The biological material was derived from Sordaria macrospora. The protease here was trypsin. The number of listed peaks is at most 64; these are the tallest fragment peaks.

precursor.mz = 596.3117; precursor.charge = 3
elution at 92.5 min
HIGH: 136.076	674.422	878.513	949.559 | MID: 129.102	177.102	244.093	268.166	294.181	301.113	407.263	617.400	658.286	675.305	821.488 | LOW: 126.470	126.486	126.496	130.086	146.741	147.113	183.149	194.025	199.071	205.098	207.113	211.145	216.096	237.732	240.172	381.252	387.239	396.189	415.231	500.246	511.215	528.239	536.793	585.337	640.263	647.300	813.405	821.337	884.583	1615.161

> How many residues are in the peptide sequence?
It has 17 residues.

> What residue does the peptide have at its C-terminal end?
That is lysine (K).

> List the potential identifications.
NEGVGAFYAGFGPILFK
Confidence: 99%

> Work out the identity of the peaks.
147.11 is y1+, 294.18 is y2+, 407.26 is y3+, 617.40 is y5+, 674.42 is y6+, 821.49 is y7+, 878.51 is y8+, 949.56 is y9+, 244.09 is b2+, 301.11 is b3+, 528.24 is b6+, 675.31 is b7+, 129.10 is y1-H2O+, 130.09 is y1-NH3+, 511.22 is b6-NH3+, 658.29 is b7-NH3+, 821.34 is b8-NH3+, 216.10 is a2+, 500.25 is a6+, 177.10 is internal-GF-CO, 183.15 is internal-PI-CO, 205.10 is internal-GF, 211.15 is internal-PI, 268.17 is internal-GPI, 415.23 is internal-FGPI, 136.08 is imm Y

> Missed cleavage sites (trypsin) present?
Missed sites: 0.

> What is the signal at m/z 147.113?
Ion y1+ is the peak at m/z 147.113: the last residue (K), charge 1+.

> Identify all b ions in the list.
b2, b3, b6 and b7.

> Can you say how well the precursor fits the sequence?
Referenced to the computed m/z of 596.3103, the error is +2.4 ppm.